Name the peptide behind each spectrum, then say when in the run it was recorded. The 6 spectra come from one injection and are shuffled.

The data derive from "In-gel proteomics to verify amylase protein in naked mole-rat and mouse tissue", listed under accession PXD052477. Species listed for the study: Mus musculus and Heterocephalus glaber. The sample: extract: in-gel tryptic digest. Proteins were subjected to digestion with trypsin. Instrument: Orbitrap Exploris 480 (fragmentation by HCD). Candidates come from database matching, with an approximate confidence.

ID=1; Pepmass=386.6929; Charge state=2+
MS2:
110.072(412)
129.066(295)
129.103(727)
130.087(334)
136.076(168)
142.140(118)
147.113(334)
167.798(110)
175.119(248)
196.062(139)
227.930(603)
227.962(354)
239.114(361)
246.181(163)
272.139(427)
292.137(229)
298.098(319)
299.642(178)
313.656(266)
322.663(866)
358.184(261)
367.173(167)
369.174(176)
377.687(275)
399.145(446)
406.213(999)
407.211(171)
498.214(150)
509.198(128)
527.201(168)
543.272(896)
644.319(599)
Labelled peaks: y1+ +K at 147.113, y2+ +V at 246.181, y3+ +C(cam) at 406.213, y4+ +H at 543.272, y4++ at 272.139, y5+ +T at 644.319, y5++ at 322.663, y6++ +A at 358.184, b2+ +GA at 129.066, b4+ +TH at 367.173, b5+ +C(cam) at 527.201, y1-H2O+ at 129.103, y1-NH3+ at 130.087, y5-H2O++ at 313.656, b5-H2O+ at 509.198, prec-H2O++ at 377.687, int TH at 239.114, int HC(cam) at 298.098, int THC(cam) at 399.145, int THC(cam)V at 498.214, imm H at 110.072
Ranking:
1. GATHC(cam)VK, probability 99%
Recorded at 11.5 min

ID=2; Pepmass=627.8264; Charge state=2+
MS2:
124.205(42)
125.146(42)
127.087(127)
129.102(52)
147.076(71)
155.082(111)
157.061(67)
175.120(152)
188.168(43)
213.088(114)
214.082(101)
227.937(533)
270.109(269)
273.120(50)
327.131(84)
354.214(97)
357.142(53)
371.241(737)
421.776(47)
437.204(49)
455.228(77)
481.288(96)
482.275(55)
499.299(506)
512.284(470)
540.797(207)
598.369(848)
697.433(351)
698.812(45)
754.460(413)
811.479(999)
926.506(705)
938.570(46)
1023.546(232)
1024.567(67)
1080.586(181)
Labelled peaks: y1+ +R at 175.120, y3+ +PV at 371.241, y4+ +Q at 499.299, y5+ +V at 598.369, y6+ +V at 697.433, y7+ +G at 754.460, y8+ +G at 811.479, y9+ +D at 926.506, y10++ +P at 512.284, y11+ +G at 1080.586, y11++ at 540.797, y3-NH3+ at 354.214, y4-H2O+ at 481.288, y4-NH3+ at 482.275, b2-H2O+ at 157.061, b3-H2O+ at 214.082, a2+ at 147.076, int GP-CO at 127.087, int GP at 155.082, int PD at 213.088, int GPD at 270.109, int GPDG at 327.131, int SGPD at 357.142
Ranking:
1. SSGPDGGVVQPVR, probability 99%
Recorded at 23.6 min

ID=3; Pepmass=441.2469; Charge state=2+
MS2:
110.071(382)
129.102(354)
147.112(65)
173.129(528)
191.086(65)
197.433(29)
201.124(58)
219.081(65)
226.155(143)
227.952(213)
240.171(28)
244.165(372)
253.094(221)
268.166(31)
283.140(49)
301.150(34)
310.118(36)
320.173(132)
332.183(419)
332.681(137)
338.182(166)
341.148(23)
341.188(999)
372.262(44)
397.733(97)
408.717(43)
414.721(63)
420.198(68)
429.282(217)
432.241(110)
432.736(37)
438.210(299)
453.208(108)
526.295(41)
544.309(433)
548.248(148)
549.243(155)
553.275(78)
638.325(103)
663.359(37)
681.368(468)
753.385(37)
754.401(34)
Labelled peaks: y1+ +K at 147.112, y2+ +P at 244.165, y3+ +K at 372.262, y4+ +G at 429.282, y5+ +D at 544.309, y6+ +H at 681.368, y6++ at 341.188, y7++ +L at 397.733, b2+ +SL at 201.124, b3+ +H at 338.182, b4+ +D at 453.208, b6+ +GK at 638.325, y1-H2O+ at 129.102, y2-H2O+ at 226.155, y5-H2O+ at 526.295, y6-H2O+ at 663.359, y6-H2O++ at 332.183, b3-H2O+ at 320.173, a2+ at 173.129, prec-H2O++ at 432.241, prec-NH3++ at 432.736, int HD at 253.094, int DGK at 301.150, int HDGK at 438.210, imm H at 110.071
Ranking:
1. SLHDGKPK, probability 99%
Recorded at 13.4 min

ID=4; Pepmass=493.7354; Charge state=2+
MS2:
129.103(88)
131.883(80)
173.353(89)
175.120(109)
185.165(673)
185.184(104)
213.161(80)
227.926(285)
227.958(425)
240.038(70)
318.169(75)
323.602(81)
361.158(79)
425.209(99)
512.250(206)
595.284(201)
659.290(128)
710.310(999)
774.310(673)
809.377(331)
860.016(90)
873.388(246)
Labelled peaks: y1+ +R at 175.120, y3+ +YS at 425.209, y4+ +S at 512.250, y5+ +M(ox) at 659.290, y6+ +D at 774.310, y7+ +V at 873.388, b2+ +IV at 213.161, y5-CH4SO+ at 595.284, a2+ at 185.165
Ranking:
1. IVDM(ox)SYSR, probability 99%
Recorded at 15.9 min

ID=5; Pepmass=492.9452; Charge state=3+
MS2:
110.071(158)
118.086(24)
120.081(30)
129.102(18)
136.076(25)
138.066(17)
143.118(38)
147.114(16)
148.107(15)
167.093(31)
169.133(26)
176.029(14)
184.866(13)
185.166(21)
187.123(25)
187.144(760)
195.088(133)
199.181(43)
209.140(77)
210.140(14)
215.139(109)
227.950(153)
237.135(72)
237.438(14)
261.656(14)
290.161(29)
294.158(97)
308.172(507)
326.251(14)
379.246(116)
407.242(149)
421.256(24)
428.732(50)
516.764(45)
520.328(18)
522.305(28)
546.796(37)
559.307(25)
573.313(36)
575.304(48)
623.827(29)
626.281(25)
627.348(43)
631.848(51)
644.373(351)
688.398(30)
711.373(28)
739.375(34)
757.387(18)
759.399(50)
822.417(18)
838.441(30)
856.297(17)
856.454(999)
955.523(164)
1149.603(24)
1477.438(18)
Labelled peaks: y1+ +V at 118.086, y5+ at 644.373, y6+ +D at 759.399, y7+ +P at 856.454, y7++ at 428.732, y8+ +V at 955.523, y9++ +H at 546.796, y10+ +G at 1149.603, y10++ at 575.304, y11++ +I at 631.848, b2+ +TL at 215.139, b5+ +IGH at 522.305, b5++ at 261.656, b10++ at 559.307, b11++ +E at 623.827, y5-NH3+ at 627.348, y7-H2O+ at 838.441, a2+ at 187.144, int GH-CO at 167.093, int GH at 195.088, int HV-CO at 209.140, int HV at 237.135, int GHV at 294.158, int IGH at 308.172, int IGHV at 407.242, int LIGH at 421.256, int PDQREI at 739.375, imm H at 110.071
Ranking:
1. TLIGHVPDQREIV, probability 99%
Recorded at 38.3 min

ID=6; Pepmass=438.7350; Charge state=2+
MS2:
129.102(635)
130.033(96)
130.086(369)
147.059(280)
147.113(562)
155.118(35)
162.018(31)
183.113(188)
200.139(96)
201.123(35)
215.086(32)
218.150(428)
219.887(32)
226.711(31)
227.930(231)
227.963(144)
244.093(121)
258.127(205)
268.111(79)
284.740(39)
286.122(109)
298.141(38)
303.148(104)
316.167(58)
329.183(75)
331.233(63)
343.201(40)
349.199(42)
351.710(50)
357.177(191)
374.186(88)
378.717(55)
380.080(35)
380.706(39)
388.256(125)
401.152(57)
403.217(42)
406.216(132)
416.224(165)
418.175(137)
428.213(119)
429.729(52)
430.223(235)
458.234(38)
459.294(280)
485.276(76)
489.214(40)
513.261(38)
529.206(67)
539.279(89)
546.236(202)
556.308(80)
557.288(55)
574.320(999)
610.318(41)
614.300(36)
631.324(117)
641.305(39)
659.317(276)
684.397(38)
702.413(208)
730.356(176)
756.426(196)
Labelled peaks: y1+ +K at 147.113, y2+ +A at 218.150, y3+ +L at 331.233, y4+ +G at 388.256, y5+ +A at 459.294, y6+ +D at 574.320, y7+ +K at 702.413, y7++ at 351.710, b2+ +C(pam)K at 303.148, b3+ +D at 418.175, b4+ +A at 489.214, b5+ +G at 546.236, b6+ +L at 659.317, b7+ +A at 730.356, y1-H2O+ at 129.102, y1-NH3+ at 130.086, y2-H2O+ at 200.139, y2-NH3+ at 201.123, y6-H2O+ at 556.308, y6-NH3+ at 557.288, y7-H2O+ at 684.397, y7-NH3++ at 343.201, b2-NH3+ at 286.122, b3-NH3+ at 401.152, b5-NH3+ at 529.206, b6-H2O+ at 641.305, a1+ at 147.059, a6+ at 631.324, prec-H2O++ at 429.729, prec-NH3++ at 430.223, int DAG at 244.093, int DAGL at 357.177
Ranking:
1. C(pam)KDAGLAK, probability 90%
Recorded at 8.6 min